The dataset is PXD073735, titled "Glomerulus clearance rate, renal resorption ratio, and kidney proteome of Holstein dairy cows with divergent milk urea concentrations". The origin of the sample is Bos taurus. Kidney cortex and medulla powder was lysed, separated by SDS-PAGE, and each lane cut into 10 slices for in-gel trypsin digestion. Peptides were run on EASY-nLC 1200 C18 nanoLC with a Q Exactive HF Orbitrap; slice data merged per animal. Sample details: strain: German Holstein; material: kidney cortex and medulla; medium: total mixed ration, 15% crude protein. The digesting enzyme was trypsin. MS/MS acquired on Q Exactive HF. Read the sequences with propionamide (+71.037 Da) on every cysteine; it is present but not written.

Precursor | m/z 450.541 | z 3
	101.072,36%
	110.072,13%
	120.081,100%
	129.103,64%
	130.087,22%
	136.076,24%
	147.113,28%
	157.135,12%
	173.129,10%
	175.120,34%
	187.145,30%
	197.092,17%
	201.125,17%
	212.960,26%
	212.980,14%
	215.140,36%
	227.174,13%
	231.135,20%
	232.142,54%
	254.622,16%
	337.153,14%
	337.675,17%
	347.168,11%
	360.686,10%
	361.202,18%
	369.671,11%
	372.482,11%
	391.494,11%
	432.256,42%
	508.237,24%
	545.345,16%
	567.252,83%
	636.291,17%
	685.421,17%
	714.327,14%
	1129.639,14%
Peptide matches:
1) RGFM(ox)QFGYDGR (99%)
Mods: oxidation on M4
Chemical formula: C59H84N18O17S
Calculated monoisotopic mass: 1348.5983 Da
Cleavages seen: 7 of 10
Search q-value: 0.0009
Neutral mass: 1348.601 Da
What each peak is:
120.081 → F immonium
567.252 → y5
232.142 → y2
101.072 → Q immonium
175.120 → y1
136.076 → Y immonium
508.237 → b4
361.202 → b3
636.291 → b5
254.622 → b4++
714.327 → y6
347.168 → y3